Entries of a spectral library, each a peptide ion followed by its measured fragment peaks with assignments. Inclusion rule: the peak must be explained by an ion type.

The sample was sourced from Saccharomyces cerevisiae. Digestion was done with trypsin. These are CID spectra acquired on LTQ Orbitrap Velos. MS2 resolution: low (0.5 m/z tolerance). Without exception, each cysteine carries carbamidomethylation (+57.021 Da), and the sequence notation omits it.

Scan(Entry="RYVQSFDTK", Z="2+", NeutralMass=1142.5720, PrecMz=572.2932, mz=np.array([230.1,248.1,345.2,419.2,510.3,547.3,548.3,597.3,617.3,634.4,635.4,781.4,782.4,824.5,879.4,880.5,896.4,897.4,979.5,987.5,997.5,998.5]), intensity=np.array([10,26,4,6,2,10,2,3,3,8,3,12,5,3,6,3,100,43,3,2,11,6]), label=["y2-H2O+","y2+","y3-H2O+","b3+","y4+","b4+","b4+ iso1","y5+","b5-NH3+","b5+","b5+ iso1","b6+","b6+ iso1","y7+","b7-NH3+","b7-NH3+ iso1","b7+","b7+ iso1","b8-H2O+","y8+","b8+","b8+ iso1"])
Est. probability: 99%

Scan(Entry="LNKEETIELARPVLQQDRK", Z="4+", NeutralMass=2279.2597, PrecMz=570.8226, mz=np.array([303.3,546.3,606.0,662.6,674.4,685.2,715.5,727.1,747.4,804.3,898.8]), intensity=np.array([6,13,37,69,10,60,14,100,13,9,12]), label=["y2+","y4+","y10++","y11++","y5+","y17+++","b6+","y12++","b13++","b14++","y15++"])
Est. probability: 99%

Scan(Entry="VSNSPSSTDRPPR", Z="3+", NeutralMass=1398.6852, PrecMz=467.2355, mz=np.array([187.0,369.3,388.3,506.8,550.4,565.1,607.4,651.0]), intensity=np.array([5,6,12,54,30,9,100,53]), label=["b2+","y3+","b4+","y9++","y10++","b11++","y11++","y12++"])
Est. probability: 99%

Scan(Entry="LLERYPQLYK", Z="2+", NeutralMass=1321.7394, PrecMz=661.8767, mz=np.array([310.2,423.3,484.5,507.4,512.4,513.3,534.3,548.8,605.6,675.4,676.5,811.4,812.4,872.5,900.5,901.5,985.6,1013.6,1014.6,1079.7,1096.6,1097.7,1148.7,1176.7,1177.7]), intensity=np.array([25,15,30,21,24,7,8,7,23,19,7,17,6,7,58,27,29,100,44,7,15,8,13,52,32]), label=["y2+","y3+","y7++ or a4+","b8++","b4+","b4+ iso1","y4-NH3+","y8++","y9++","b5+","b5+ iso1","y6+","y6+ iso1","a7+","b7+","b7+ iso1","a8+","b8+","b8+ iso1","y8-NH3+","y8+","y8+ iso1","a9+","b9+","b9+ iso1"])
Est. probability: 99%

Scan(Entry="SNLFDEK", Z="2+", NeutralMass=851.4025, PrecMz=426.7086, mz=np.array([147.1,185.1,202.1,258.2,276.2,287.2,297.2,298.2,315.2,326.2,383.2,391.2,392.3,445.2,446.3,462.3,538.3,539.3,559.4,560.3,561.3,577.3,578.3,651.4,652.4,689.3,748.4,765.4]), intensity=np.array([5,8,55,16,32,5,2,5,23,6,3,68,4,20,1,4,100,10,5,14,2,18,2,97,13,5,5,3]), label=["y1+","b2-NH3+","b2+","y2-H2O+","y2+","a3+","b3-H2O+","b3-NH3+","b3+","y5++","y6++","y3+","y3+ iso1","b4-NH3+","b4-NH3+ iso1","b4+","y4+","y4+ iso1","b5-H2O+","b5-NH3+","b5-NH3+ iso1","b5+","b5+ iso1","y5+","y5+ iso1","b6-NH3+","y6-NH3+","y6+"])
Est. probability: 99%

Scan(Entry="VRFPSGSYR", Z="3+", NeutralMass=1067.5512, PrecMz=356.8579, mz=np.array([120.0,136.0,175.1,241.6,250.7,256.1,285.2,294.2,324.8,375.2,403.2,404.2,407.2,425.1,426.2,482.2,483.3,485.3,551.3,552.3,569.3,587.3,588.4,644.4]), intensity=np.array([8,4,14,20,14,31,24,63,13,9,100,15,23,62,9,85,14,17,22,5,17,14,4,4]), label=["imm(F)","imm(Y)","y1+","y4++ or b4-H2O++","b4++","b2+","y5++ or b5-H2O++","b5++","y6-H2O++","a3+","b3+","b3+ iso1","y7++ or y3-H2O+","y3+","y3+ iso1","y4+","y4+ iso1","y8++","y5-H2O+","y5-H2O+ iso1","y5+","b5+","b5+ iso1","b6+"])
Est. probability: 99%